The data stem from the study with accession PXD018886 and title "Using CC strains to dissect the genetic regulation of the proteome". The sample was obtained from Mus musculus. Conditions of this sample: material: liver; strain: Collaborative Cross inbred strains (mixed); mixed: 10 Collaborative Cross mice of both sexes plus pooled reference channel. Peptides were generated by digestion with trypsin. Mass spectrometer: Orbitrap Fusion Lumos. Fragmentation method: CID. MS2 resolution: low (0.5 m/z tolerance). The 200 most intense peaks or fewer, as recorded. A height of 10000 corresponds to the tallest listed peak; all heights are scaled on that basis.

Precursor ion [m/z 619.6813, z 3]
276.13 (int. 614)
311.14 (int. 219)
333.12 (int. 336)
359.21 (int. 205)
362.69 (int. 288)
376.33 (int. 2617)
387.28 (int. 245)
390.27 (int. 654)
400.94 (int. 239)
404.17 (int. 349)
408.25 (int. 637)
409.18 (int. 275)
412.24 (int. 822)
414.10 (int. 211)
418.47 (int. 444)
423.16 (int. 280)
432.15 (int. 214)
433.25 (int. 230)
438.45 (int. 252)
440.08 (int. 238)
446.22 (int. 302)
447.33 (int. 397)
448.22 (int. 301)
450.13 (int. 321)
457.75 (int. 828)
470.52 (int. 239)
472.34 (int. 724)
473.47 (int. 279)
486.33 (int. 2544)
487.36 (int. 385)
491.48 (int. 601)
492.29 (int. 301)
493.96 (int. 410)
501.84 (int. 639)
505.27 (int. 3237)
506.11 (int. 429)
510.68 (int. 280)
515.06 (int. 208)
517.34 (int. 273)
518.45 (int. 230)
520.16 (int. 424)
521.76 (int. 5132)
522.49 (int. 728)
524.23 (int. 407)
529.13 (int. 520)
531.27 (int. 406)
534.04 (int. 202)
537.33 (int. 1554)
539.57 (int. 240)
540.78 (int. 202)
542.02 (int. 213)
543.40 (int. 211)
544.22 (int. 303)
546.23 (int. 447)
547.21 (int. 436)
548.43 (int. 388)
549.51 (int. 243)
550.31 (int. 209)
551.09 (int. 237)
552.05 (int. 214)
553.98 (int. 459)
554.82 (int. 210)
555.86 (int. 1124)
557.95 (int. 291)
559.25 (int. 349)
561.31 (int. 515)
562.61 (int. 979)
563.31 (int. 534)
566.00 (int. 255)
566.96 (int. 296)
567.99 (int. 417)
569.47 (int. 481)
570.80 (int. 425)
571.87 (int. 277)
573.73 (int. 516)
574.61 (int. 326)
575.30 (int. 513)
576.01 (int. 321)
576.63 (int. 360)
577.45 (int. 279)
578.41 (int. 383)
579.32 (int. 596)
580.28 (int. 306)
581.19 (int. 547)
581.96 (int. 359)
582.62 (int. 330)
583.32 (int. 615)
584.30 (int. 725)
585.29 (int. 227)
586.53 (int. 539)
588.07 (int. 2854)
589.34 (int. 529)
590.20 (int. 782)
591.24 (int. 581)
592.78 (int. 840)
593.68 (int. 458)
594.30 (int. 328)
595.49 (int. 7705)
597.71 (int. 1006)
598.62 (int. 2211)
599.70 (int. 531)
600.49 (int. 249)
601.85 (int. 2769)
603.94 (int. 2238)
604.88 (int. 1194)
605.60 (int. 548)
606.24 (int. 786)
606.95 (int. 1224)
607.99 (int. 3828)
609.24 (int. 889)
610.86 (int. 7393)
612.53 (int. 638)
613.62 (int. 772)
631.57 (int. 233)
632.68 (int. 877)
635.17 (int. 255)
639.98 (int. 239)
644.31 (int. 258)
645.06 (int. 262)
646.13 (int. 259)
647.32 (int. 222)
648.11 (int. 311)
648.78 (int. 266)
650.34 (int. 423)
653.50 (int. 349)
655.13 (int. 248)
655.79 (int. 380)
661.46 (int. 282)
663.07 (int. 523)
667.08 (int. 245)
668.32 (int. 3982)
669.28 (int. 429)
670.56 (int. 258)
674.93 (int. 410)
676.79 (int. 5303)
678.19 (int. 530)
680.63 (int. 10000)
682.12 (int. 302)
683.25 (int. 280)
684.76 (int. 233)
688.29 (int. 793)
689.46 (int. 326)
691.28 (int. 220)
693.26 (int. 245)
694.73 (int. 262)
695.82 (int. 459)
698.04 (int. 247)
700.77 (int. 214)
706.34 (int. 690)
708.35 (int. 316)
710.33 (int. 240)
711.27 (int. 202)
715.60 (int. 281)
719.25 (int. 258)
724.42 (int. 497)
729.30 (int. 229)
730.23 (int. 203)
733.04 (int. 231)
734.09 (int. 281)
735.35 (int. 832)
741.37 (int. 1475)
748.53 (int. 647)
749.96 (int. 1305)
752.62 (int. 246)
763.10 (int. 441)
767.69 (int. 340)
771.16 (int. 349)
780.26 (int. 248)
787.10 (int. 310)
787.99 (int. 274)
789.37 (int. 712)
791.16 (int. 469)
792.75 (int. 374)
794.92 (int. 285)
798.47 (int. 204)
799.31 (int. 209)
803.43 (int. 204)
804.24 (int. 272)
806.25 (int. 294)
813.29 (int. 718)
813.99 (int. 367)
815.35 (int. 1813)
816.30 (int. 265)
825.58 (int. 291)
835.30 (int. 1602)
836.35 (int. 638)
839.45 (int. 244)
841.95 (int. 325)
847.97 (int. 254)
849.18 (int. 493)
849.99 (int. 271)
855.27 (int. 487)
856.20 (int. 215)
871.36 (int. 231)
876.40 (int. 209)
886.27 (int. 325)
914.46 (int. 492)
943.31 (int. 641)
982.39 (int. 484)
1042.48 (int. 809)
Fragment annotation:
m/z 595.49: b10²⁺
m/z 676.79: b11²⁺
m/z 521.76: y7²⁺ or b9²⁺
m/z 668.32: y3
m/z 505.27: y2
m/z 601.85: y8²⁺
m/z 376.33: y1
m/z 486.33: b8²⁺
m/z 815.35: y4 or b6
m/z 741.37: b12²⁺
m/z 592.78: y8-H2O²⁺
m/z 457.75: b7²⁺
m/z 1042.48: y7 or b9
m/z 669.28: y3 iso1
m/z 506.11: y2 iso1
Best hit: [+229.1629]-LAAVAC[+57.0215]VGAFYEK[+229.1629] (prob. 99%)
Molecular formula: C80[13C]8H139N17[15N]2O22S
Calculated monoisotopic mass: 1856.0272 Da
Precursor mass error: -2.8 ppm
Explained intensity: 28%
Backbone bonds with an ion: 6 of 12
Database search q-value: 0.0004
Organism: Mus musculus